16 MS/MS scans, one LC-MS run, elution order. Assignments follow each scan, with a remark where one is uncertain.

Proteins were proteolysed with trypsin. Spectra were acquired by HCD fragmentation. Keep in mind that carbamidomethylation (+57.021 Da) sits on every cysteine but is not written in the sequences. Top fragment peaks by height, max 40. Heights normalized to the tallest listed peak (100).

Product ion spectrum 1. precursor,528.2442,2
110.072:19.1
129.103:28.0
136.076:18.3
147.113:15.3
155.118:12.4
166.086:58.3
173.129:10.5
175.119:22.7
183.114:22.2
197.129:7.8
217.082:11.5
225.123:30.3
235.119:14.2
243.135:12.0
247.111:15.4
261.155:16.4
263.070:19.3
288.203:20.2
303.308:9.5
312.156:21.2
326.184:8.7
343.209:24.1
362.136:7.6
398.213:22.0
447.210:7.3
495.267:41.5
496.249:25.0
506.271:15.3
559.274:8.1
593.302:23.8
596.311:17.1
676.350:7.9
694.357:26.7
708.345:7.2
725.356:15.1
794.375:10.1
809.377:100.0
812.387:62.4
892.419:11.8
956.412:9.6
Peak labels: y1 175.119, y3 343.209, y4 506.271, y5 593.302, y6 694.357, y7 809.377, y8 956.412, b2 247.111, b3 362.136, y3-NH3 326.184, y8-CH4SO 892.419, b2-CH4SO 183.114, precursor-CH4SO(2+) 496.249, Y immonium 136.076
Top candidate: VM[Oxidation]DTSYPAR
Posterior probability: 0.99
Not ruled out: none close

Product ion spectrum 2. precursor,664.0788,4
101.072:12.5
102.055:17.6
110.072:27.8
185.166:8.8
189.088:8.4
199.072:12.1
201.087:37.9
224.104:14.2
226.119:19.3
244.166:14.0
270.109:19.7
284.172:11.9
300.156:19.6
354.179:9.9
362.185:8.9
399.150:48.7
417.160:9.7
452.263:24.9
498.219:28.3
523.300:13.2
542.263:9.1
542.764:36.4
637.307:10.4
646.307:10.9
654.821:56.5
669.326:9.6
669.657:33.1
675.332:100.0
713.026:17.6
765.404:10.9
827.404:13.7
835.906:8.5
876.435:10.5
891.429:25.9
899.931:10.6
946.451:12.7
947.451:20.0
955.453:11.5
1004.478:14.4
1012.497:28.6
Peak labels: y2 284.172, y4 452.263, y5 523.300, y7 765.404, y14(2+) 835.906, y15(2+) 899.931, y17(2+) 1012.497, y17(3+) 675.332, y18(3+) 713.026, b4 417.160, y8-NH3 876.435, y14-NH3(2+) 827.404, y15-NH3(2+) 891.429, y16-NH3(2+) 955.453, b2-H2O 199.072, b3-H2O 270.109, b4-H2O 399.150, b5-H2O 498.219, a1 102.055, a2 189.088, internal AE 201.087, internal PQ 226.119, internal AEV 300.156, internal PQQ 354.179, Q immonium 101.072, H immonium 110.072
Top candidate: ESAEVLPQQQQQHQQQNQAPAHK as its M+1 isotope
Posterior probability: 0.90
Not ruled out: none close

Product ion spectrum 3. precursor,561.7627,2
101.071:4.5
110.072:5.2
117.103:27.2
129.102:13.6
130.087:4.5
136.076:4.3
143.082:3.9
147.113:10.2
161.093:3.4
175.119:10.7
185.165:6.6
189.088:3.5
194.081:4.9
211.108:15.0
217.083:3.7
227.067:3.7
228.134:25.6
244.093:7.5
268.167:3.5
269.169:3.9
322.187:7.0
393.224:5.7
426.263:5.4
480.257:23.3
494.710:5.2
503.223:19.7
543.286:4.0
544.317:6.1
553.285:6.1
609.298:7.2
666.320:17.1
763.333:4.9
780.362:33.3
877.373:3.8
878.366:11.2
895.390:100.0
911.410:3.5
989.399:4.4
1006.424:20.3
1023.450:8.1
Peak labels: y1 175.119, y2 322.187, y3 393.224, y4 480.257, y5 609.298, y6 666.320, y7 780.362, y8 895.390, y9 1023.450, b2 228.134, y7-NH3 763.333, y8-H2O 877.373, y8-NH3 878.366, y9-NH3 1006.424, y9-H2O(2+) 503.223, b2-NH3 211.108, internal ES-CO 189.088, internal ES 217.083, internal QD 244.093, Q immonium 101.071
Top candidate: VQDNGESAFR
Posterior probability: 0.99
Not ruled out: none close

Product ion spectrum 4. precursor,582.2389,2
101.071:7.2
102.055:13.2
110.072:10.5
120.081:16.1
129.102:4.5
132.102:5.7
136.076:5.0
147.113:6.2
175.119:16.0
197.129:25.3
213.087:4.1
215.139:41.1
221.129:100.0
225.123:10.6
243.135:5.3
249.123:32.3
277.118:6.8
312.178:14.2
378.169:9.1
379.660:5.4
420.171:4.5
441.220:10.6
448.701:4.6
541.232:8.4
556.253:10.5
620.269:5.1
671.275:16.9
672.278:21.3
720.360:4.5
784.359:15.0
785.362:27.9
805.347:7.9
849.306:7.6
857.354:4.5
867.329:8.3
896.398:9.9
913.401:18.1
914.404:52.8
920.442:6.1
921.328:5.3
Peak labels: y1 132.102, y7 921.328, b2 243.135, b2-H2O 225.123, b5-H2O 620.269, b7-H2O 867.329, a1 102.055, a2 215.139, H immonium 110.072
Top candidate: EIEEHCSM[Oxidation]L
Posterior probability: 0.35
Not ruled out: none close

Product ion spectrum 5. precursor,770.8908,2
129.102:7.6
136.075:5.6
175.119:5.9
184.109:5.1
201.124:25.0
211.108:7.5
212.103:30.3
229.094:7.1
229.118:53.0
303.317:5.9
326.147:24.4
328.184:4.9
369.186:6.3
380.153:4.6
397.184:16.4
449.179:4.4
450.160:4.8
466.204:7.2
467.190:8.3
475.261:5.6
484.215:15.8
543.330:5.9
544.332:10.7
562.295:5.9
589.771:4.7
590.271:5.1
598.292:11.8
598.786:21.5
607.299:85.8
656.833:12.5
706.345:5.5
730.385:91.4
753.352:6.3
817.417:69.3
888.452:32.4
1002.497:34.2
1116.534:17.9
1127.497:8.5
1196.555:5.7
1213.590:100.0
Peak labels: y1 175.119, y5 475.261, y6 562.295, y8 730.385, y9 817.417, y10 888.452, y11 1002.497, y12 1116.534, y13 1213.590, y13(2+) 607.299, y14(2+) 656.833, b2 229.118, b3 328.184, y13-NH3 1196.555, y13-H2O(2+) 598.292, y13-NH3(2+) 598.786, b2-H2O 211.108, b7-H2O 706.345, a2 201.124, internal PN-CO 184.109, internal PN 212.103, internal NN 229.094, internal PNN 326.147, internal PNNA 397.184, internal PNNAS 484.215
Top candidate: EVVPNNASPASATGAR
Posterior probability: 0.99
Not ruled out: none close

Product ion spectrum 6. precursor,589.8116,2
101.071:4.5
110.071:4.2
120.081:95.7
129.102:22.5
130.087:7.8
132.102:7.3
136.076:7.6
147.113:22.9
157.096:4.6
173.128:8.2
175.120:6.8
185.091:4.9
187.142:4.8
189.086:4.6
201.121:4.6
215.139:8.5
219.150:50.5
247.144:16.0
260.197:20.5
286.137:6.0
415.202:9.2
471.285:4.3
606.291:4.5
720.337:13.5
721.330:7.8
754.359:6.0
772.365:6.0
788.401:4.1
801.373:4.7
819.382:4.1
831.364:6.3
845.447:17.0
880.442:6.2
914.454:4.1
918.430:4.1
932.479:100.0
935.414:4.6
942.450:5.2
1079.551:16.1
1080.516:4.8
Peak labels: y1 132.102, y8 845.447, y9 932.479, y10 1079.551, b2 247.144, y2-H2O 201.121, a2 219.150, internal TS 189.086, internal SGNR 415.202, F immonium 120.081
Top candidate: VFSGNRPTTSI
Posterior probability: 0.75
Not ruled out: none close

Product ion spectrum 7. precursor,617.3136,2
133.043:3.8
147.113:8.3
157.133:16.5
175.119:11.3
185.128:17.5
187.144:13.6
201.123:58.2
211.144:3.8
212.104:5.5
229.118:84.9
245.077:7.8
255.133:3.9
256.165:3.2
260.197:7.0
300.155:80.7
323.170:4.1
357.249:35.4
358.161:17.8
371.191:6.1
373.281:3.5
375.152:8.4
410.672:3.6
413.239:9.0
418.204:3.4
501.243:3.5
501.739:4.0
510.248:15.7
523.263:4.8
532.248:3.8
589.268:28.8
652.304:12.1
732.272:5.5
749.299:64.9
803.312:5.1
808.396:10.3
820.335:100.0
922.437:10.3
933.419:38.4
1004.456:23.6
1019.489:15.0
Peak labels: y1 175.119, y4 523.263, y5 652.304, y7 808.396, y8 922.437, y9 1019.489, y9(2+) 510.248, y9-H2O(2+) 501.243, y9-NH3(2+) 501.739, a2 187.144
Top candidate: TLPNGVEYQGR
Posterior probability: 0.90
Not ruled out: none close

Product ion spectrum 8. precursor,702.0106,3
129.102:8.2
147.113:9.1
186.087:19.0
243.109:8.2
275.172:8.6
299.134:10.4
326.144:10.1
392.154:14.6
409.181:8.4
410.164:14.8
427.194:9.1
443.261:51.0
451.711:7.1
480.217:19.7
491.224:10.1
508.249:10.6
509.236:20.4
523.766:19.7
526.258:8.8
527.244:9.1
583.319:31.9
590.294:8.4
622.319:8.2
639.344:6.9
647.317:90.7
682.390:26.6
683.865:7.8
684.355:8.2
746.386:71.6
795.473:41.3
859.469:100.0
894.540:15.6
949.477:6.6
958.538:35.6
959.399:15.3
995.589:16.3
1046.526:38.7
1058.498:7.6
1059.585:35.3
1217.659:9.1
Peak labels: y1 147.113, y9 949.477, y10 1046.526, y10(2+) 523.766, b7(2+) 451.711, b8(2+) 480.217, b9 1058.498, y1-H2O 129.102
Top candidate: HHEQLEQGVPGDNVGFNVK
Posterior probability: 0.85
Not ruled out: none close

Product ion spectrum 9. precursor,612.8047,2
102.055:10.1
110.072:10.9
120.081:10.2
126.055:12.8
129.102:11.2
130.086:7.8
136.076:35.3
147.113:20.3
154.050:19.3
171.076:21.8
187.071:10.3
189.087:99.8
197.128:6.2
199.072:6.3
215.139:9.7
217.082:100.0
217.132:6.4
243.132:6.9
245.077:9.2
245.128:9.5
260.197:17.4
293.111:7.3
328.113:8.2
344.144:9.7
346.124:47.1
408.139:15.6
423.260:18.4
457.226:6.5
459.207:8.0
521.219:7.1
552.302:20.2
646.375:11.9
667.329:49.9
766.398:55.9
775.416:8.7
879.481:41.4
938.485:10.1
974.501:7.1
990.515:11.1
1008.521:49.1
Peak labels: y1 147.113, y2 260.197, y3 423.260, y4 552.302, y5 667.329, y6 766.398, y7 879.481, y8 1008.521, b2 217.082, b3 346.124, b4 459.207, y1-H2O 129.102, y1-NH3 130.086, y8-H2O 990.515, b2-H2O 199.072, b3-H2O 328.113, a2 189.087, internal EL-CO 215.139, internal EL 243.132, internal DE 245.077, internal EY 293.111, internal VDE 344.144, internal DEY 408.139, internal ELVD 457.226, internal DEYL 521.219, E immonium 102.055, Y immonium 136.076
Top candidate: SEELVDEYLK
Posterior probability: 0.99
Not ruled out: none close

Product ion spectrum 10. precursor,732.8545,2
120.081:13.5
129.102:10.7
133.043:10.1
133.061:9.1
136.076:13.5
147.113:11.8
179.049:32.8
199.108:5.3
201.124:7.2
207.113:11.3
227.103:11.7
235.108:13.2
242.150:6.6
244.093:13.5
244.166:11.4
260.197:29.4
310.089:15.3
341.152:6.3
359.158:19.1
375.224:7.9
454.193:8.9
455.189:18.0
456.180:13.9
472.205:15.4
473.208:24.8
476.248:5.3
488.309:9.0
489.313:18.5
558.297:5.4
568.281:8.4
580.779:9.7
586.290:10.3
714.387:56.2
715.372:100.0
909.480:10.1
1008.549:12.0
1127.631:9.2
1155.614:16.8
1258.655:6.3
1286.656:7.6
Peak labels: y1 179.049, y2 310.089, b8 909.480, b9 1008.549, b10 1155.614, b11 1286.656, a11 1258.655, F immonium 120.081, C(cam) immonium 133.043
Top candidate: IEGQRPVEVFMC
Posterior probability: 0.80
Not ruled out: none close

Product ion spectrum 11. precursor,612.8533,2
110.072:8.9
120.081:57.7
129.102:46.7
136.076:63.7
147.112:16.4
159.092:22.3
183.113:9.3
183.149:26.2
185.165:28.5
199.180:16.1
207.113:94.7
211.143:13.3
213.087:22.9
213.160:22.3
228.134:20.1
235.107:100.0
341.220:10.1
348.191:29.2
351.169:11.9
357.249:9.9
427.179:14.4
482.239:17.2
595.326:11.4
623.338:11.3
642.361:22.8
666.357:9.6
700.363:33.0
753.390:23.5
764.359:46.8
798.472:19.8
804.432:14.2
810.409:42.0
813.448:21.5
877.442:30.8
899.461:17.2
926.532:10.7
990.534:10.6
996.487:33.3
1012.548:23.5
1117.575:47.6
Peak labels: y1 147.112, y3 341.220, y6 642.361, y8 899.461, y9 1012.548, b2 213.160, y1-H2O 129.102, y7-NH3 753.390, a2 185.165, F immonium 120.081
Top candidate: VLIEQPFGPPK
Posterior probability: 0.99
Not ruled out: none close

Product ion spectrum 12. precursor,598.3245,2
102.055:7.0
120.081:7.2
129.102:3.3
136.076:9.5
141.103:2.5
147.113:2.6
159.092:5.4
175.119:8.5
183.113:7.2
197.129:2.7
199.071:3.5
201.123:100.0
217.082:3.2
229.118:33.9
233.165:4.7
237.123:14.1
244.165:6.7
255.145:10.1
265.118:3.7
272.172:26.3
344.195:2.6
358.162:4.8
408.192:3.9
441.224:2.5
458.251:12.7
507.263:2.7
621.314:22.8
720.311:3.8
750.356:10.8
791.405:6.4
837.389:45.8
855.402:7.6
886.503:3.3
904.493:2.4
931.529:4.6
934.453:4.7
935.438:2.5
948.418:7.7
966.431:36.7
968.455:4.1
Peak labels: nothing assigned
Top candidate: no reliable match

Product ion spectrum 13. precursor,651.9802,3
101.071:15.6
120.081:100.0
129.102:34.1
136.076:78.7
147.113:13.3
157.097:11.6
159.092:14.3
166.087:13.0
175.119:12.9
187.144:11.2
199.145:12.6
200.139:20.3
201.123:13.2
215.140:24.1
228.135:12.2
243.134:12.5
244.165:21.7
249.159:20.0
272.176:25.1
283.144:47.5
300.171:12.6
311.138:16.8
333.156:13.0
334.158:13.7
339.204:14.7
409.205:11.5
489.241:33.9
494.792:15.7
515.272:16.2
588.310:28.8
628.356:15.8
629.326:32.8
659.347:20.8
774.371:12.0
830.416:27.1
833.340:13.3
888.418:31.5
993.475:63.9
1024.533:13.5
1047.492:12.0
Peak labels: y1 175.119, y4 489.241, y5 588.310, y6 659.347, y7 774.371, y8 888.418, b10-H2O 1047.492, Q immonium 101.071, Y immonium 136.076
Top candidate: GEYETAISTLNDAVEQGR as its M+1 isotope
Posterior probability: 0.90
Not ruled out: none close

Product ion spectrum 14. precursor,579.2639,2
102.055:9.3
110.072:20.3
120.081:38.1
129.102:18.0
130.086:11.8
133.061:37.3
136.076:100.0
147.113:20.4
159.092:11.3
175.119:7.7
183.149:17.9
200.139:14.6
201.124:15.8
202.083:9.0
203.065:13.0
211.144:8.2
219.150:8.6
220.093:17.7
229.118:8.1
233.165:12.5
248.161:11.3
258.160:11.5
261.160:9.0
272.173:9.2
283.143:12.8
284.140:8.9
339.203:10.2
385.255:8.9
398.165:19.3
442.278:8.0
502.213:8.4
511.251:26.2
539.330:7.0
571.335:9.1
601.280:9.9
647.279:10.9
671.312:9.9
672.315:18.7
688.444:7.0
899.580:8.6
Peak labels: y1 133.061, y2 220.093, y6 647.279, b4 398.165, b5 511.251, y2-H2O 202.083, y2-NH3 203.065, W immonium 159.092
Top candidate: DPANLPWGSSN
Posterior probability: 0.85
Not ruled out: none close

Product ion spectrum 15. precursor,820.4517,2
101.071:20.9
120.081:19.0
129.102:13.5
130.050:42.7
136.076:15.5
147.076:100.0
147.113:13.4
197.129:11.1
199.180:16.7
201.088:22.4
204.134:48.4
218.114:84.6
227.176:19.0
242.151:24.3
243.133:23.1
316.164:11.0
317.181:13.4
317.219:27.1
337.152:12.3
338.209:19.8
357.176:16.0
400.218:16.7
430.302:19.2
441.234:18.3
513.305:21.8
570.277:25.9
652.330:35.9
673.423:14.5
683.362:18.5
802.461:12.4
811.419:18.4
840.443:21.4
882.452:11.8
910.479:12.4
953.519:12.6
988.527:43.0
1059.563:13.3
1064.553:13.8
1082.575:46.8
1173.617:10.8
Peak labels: y1 147.076, y2 218.114, y3 317.181, b2 227.176, b5 513.305, b8 840.443, b9 953.519, b10 1082.575, y1-NH3 130.050, y2-NH3 201.088, b10-H2O 1064.553, a2 199.180, internal LQ 242.151, internal EL 243.133, internal LSQA 400.218, internal PTEL 441.234, internal PTELE 570.277, internal PTELEL 683.362, Q immonium 101.071
Top candidate: ILSQAPTELELQVAQ
Posterior probability: 0.99
Not ruled out: none close

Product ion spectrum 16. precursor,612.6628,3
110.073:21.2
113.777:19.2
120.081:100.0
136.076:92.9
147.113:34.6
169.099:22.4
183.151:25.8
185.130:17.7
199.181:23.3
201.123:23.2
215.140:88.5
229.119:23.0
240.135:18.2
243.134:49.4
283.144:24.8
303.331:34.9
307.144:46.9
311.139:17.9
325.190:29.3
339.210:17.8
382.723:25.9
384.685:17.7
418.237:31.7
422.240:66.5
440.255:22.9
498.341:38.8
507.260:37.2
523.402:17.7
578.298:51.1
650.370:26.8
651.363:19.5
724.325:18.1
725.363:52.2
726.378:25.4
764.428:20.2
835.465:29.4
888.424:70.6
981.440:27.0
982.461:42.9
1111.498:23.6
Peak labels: y1 147.113, y2 307.144, y4 507.260, y5 578.298, y6 725.363, y7 888.424, b2 169.099, b3 240.135, b5 440.255, b8 764.428, b9 835.465, b5-H2O 422.240, internal AL 185.130, internal VT 201.123, internal YF-CO 283.144, internal YF 311.139, internal PLN 325.190, F immonium 120.081, Y immonium 136.076
Top candidate: PAAVTPLNALYFASLCK
Posterior probability: 0.99
Not ruled out: none close